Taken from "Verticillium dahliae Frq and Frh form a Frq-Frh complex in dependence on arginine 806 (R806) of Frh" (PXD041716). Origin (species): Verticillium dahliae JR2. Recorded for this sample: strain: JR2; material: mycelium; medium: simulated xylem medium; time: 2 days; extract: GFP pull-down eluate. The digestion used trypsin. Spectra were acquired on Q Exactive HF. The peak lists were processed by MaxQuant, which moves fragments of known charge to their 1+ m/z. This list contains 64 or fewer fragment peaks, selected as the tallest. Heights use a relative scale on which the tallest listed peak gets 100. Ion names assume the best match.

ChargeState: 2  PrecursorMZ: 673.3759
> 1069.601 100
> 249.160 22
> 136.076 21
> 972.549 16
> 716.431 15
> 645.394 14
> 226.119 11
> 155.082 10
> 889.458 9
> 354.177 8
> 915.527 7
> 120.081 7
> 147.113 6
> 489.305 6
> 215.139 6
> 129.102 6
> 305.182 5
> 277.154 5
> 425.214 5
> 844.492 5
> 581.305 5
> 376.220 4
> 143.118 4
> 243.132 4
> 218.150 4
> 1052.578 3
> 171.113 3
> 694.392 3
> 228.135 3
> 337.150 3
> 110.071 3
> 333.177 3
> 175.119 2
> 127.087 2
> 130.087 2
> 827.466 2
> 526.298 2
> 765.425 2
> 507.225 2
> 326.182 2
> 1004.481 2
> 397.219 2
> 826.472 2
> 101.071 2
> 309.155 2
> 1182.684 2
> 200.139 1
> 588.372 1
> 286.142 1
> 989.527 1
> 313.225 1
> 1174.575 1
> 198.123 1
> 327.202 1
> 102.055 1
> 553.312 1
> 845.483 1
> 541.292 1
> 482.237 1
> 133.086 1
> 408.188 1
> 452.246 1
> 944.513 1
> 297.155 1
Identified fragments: y1 +K 147.113, y2 +A 218.150, y3 +S 305.182, y4 +A 376.220, y5 +L 489.305, y6 +V 588.372, y7 +G 645.394, y8 +A 716.431, y9 +Q 844.492, y10 +A 915.527, y11 +G 972.549, y12 +P 1069.601, y13 +L 1182.684, b2 +YL 277.154, y1-H2O 129.102, y1-NH3 130.087, y2-H2O 200.139, y9-H2O 826.472, y9-NH3 827.466, y12-NH3 1052.578, y12-H2O²⁺ 526.298, a2 249.160, int PG-CO 127.087, int PG 155.082, int PGA 226.119, int AGV 228.135, int PGAQ 354.177, int PGAQA 425.214, int PGAQAG 482.237, immonium Q 101.071, immonium Y 136.076
Sequences that fit:
  YLPGAQAGVLASAK [99%]
Modifications: none | Monoisotopic mass: 1344.7402 Da | Precursor error: -2.2 ppm | Cleavages seen: 13 of 13 | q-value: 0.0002 | Source protein: Enoyl reductase (ER) domain-containing protein (BJF96_g10408, A0AA44W7N5) | Residues: 193-206 | Species: Verticillium dahliae | Stretches of unproven order: none